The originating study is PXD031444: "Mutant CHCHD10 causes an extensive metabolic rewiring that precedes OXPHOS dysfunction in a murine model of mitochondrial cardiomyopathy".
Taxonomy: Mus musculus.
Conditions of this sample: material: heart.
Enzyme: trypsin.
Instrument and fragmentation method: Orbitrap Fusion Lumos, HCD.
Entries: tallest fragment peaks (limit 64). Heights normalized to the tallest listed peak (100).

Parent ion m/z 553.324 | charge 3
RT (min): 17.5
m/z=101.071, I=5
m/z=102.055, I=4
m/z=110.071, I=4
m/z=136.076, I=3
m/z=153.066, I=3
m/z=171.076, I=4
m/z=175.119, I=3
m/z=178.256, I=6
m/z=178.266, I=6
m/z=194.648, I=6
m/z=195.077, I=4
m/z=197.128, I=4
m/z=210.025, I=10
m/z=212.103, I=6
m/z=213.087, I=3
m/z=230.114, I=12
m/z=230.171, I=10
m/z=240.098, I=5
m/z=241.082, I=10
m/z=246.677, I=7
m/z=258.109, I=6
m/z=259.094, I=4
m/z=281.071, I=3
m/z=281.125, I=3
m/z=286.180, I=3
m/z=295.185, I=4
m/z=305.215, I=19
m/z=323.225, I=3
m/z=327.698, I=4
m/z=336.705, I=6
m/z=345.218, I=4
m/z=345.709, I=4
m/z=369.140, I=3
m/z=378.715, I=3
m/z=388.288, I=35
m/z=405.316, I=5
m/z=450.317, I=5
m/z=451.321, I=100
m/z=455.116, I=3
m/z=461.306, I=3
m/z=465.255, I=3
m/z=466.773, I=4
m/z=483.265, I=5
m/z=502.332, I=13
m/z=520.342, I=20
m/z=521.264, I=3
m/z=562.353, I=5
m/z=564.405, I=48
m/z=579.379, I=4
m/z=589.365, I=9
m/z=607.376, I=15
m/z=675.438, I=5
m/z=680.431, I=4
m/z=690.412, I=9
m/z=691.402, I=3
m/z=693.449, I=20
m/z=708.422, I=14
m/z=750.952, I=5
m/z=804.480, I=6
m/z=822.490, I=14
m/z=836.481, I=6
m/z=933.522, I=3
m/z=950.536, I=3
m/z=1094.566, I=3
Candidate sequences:
1) K[+304.2071]SSTQEEIK[+304.2071] (favoured)
2) [+304.2071]-KSSTQEEIK[+304.2071] (outside chance)
Species: Mus musculus
Precursor neutral mass: 1656.950 Da
Annotated peaks (best match): imm(Q) = 101.071; imm(E) = 102.055; int(TQ-H2O) = 212.103; int(TQ) = 230.114; int(QE-H2O) = 240.098; int(EE-H2O) = 241.082; int(QE) = 258.109; int(EE) = 259.094; b3-H2O++ = 295.185; cleaved tag = 305.215; b4-H2O++ = 345.709; a1 = 405.316; y1 = 451.321; y5-H2O++ = 466.773; b6++ = 483.265; b2-H2O = 502.332; b2 = 520.342; y2 = 564.405; a3 = 579.379; b3-H2O = 589.365; b3 = 607.376; y3-H2O = 675.438; a4 = 680.431; b4-H2O = 690.412; b4-NH3 = 691.402; y3 = 693.449; b4 = 708.422; y4-H2O = 804.480; y4 = 822.490; b5 = 836.481; y5-NH3 = 933.522; b7 = 1094.566